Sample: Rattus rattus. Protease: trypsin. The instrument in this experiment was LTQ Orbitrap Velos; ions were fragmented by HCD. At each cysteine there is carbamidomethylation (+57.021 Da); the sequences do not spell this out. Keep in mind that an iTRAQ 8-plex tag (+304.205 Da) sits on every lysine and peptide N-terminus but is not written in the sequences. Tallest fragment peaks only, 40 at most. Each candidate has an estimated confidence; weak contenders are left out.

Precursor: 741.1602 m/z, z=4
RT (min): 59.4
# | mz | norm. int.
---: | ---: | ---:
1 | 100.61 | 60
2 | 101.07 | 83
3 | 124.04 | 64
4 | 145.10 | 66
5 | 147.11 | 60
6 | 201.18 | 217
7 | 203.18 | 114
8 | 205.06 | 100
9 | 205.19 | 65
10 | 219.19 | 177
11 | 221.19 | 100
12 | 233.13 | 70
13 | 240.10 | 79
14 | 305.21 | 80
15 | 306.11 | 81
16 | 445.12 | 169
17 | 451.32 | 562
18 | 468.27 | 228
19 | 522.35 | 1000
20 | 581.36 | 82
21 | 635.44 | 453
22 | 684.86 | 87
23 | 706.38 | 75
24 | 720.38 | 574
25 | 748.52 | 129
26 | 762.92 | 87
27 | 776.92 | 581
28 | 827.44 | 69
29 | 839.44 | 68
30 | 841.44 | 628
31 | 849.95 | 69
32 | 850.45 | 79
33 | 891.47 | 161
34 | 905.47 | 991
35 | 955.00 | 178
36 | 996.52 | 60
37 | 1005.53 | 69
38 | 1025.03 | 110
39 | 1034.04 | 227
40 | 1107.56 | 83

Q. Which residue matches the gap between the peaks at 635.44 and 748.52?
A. The gap equals 113.08 and corresponds to leucine or isoleucine (L/I), which has a residue mass of 113.08.

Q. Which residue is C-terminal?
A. Lysine (K).

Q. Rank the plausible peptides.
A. YLEEERPFAIEQVTGM(ox)LLAK (firm, 99%)

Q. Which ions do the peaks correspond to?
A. 101.07 is immonium Q | 205.06 is int. GM(ox) | 305.21 is cleaved tag | 306.11 is int. TGM(ox) | 451.32 is y(1) | 468.27 is b(1) | 522.35 is y(2) | 581.36 is b(2) | 635.44 is y(3) | 684.86 is b(8)++ | 720.38 is b(9)++ | 748.52 is y(4) | 776.92 is b(10)++ | 839.44 is b(4) | 841.44 is b(11)++ | 905.47 is b(12)++ | 955.00 is b(13)++ | 996.52 is b(14)-H2O++ | 1005.53 is b(14)++ | 1025.03 is b(15)-H2O++ | 1034.04 is b(15)++ | 1107.56 is b(16)++

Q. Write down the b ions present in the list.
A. b1, b2, b4, b8, b9, b10, b11, b12, b13, b14, b15 and b16.

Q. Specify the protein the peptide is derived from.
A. Heat shock 70kDa protein 4-like (Predicted), isoform CRA_a (Hspa4l_predicted, A6II31, Rattus norvegicus), residues 105 to 124; it is shared, with other genes numbering 1.